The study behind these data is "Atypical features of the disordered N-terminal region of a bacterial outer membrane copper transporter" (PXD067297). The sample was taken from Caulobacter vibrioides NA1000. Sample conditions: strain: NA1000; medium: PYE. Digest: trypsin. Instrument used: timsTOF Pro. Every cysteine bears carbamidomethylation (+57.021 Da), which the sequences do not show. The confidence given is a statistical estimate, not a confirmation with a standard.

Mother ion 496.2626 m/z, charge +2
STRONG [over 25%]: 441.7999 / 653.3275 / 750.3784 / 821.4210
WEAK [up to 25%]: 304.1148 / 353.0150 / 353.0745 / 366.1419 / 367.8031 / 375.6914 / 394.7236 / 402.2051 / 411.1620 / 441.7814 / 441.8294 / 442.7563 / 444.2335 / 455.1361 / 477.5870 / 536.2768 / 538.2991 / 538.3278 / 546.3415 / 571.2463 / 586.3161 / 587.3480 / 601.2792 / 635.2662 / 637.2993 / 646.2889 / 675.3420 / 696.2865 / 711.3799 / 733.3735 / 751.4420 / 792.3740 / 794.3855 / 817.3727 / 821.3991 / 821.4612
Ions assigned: y4 = 538.2991, y5 +D = 653.3275, y6 +P = 750.3784, y6^2 = 375.6914, y7 +A = 821.4210, y7-18^2 = 402.2051
Candidates, best first: {"AVAPDSYLR": "firm, 99%"}
Formula: C44H70N12O14 | Theoretical neutral mass: 990.5134 Da | Precursor error: -2.8 ppm | Share of listed intensity explained: 38% | Backbone bonds with an ion: 4 of 8 | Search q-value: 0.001 | From protein: ABC-transporter substrate binding protein (CCNA_01249, A0A0H3C630) | Observed mass: 990.511 Da | Residues the ladder does not order: A1-V2, S6-R9